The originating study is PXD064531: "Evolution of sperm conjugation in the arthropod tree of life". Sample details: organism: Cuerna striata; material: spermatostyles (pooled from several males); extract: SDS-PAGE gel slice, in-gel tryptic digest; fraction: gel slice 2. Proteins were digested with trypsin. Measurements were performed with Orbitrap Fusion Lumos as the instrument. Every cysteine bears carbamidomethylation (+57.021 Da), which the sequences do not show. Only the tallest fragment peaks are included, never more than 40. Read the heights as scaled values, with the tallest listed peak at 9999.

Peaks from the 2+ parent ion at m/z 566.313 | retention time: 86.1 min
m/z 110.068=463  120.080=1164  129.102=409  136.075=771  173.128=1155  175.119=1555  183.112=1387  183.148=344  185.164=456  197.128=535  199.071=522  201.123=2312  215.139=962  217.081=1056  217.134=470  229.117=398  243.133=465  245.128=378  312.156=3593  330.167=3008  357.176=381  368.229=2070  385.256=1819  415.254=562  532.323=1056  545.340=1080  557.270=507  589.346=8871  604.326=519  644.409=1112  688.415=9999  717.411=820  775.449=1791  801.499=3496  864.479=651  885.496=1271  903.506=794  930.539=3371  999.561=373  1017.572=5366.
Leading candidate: DLQMVSIGLR (99%)
Mods: none | Elemental formula: C48H86N14O15S | Calculated monoisotopic mass: 1130.6118 Da | Bonds covered: 5 of 9 | Residues the ladder does not order: D1-L2, S6-L9
Matched peaks: {"y1+ +R": 175.12, "y5+": 545.34, "y6+ +V": 644.41, "y7+ +M": 775.45, "y8+ +Q": 903.51, "b2+ +DL": 229.12, "b3+ +Q": 357.18, "y8-H2O+": 885.50, "y9-NH3+": 999.56, "a2+": 201.12}
Probable co-eluting peptide: ISEIVGFPLR, charge 2, m/z 565.83; its peaks: b3+ 330.17, y3+ 385.26, y4+ 532.32, y5+ 589.35, y6+ 688.42, y7+ 801.50, y8+ 930.54, y9+ 1017.57